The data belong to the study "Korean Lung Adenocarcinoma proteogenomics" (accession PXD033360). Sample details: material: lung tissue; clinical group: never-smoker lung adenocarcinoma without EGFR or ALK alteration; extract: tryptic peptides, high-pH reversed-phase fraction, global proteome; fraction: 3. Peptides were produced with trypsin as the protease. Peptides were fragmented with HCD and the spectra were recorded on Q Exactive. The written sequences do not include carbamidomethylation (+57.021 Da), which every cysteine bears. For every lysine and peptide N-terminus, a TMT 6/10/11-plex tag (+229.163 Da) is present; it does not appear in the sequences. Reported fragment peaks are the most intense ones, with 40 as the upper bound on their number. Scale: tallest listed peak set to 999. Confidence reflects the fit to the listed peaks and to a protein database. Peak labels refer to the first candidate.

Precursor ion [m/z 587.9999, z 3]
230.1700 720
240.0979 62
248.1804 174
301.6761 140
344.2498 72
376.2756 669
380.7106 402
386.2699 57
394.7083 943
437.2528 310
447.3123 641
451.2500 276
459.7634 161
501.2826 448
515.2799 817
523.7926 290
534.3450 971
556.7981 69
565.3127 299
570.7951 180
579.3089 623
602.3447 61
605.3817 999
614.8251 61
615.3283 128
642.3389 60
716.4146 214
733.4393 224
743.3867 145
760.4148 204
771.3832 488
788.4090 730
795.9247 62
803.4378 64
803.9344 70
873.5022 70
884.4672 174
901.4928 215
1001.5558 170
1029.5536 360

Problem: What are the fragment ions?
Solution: 376.2756: y(1) +K; 447.3123: y(2) +A; 534.3450: y(3) +S; 605.3817: y(4) +A; 733.4393: y(5) +Q; 386.2699: b(1) +R; 602.3447: b(3) +SE; 301.6761: b(3)²⁺; 788.4090: b(5) +GE; 394.7083: b(5)²⁺; 901.4928: b(6) +L; 451.2500: b(6)²⁺; 1029.5536: b(7) +Q; 515.2799: b(7)²⁺; 579.3089: b(8)²⁺ +Q; 614.8251: b(9)²⁺ +A; 716.4146: y(5)-NH3; 642.3389: b(4)-NH3; 771.3832: b(5)-NH3; 884.4672: b(6)-NH3; 570.7951: b(8)-NH3²⁺; 760.4148: a(5); 873.5022: a(6); 1001.5558: a(7); 230.1700: tag ion

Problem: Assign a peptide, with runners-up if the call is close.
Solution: RSEGELQQASAK, secure

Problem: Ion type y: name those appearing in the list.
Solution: y1, y2, y3, y4 and y5.

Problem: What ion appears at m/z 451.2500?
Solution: m/z 451.2500 is assigned as b(6)²⁺, that is, the first 6 residues (RSEGEL), charge 2+.

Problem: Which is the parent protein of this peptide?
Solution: Golgin subfamily A member 4 (GOLGA4, Q13439), residues 788 to 799.

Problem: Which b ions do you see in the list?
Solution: b1, b3, b5, b6, b7, b8 and b9.